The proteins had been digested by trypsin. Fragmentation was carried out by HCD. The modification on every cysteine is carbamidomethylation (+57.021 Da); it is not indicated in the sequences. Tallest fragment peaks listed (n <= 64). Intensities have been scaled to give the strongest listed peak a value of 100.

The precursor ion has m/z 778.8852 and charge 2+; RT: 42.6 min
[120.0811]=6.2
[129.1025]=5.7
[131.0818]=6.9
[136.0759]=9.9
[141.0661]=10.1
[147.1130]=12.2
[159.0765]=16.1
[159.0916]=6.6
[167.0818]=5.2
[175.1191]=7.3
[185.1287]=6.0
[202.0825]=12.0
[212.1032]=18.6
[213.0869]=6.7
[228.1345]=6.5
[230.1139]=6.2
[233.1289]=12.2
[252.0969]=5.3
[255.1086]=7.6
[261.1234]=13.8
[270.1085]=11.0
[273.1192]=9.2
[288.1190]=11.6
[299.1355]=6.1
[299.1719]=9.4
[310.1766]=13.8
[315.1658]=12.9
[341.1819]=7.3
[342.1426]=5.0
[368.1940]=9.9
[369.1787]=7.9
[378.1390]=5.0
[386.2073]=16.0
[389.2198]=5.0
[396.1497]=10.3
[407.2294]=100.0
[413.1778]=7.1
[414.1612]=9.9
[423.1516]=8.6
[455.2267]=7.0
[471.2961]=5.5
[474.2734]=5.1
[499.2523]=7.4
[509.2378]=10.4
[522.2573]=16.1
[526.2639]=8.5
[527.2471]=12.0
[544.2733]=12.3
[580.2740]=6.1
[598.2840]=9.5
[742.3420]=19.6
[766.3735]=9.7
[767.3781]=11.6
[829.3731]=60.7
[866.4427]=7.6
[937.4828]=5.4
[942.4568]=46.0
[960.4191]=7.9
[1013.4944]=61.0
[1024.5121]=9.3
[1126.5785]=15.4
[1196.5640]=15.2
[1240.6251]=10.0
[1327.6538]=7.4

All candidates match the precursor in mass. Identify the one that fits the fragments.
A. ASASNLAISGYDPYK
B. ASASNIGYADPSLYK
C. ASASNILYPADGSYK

Option A. b and y ions with a match: 14 for A, 9 for B and 10 for C.

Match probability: 0.99
Fragment matches:
y1-18: 129.1025
a2: 131.0818
imm. Y: 136.0759
b2-18: 141.0661
y1: 147.1130
b2: 159.0765
internal LA: 185.1287
internal SN: 202.0825
b3-18: 212.1032
internal DP: 213.0869
internal NL: 228.1345
b3: 230.1139
internal PY-28: 233.1289
internal ASN-18: 255.1086
internal PY: 261.1234
internal ASN: 273.1192
b4-18: 299.1355
internal NLA: 299.1719
y2: 310.1766
internal SNL: 315.1658
y3-18: 389.2198
y3: 407.2294
b5-18: 413.1778
b5-17: 414.1612
internal SGYD: 423.1516
y4: 522.2573
b6-18: 526.2639
b6-17: 527.2471
b6: 544.2733
b7-17: 598.2840
y6: 742.3420
y7: 829.3731
y8: 942.4568
y9: 1013.4944
y10: 1126.5785
y11: 1240.6251
y12: 1327.6538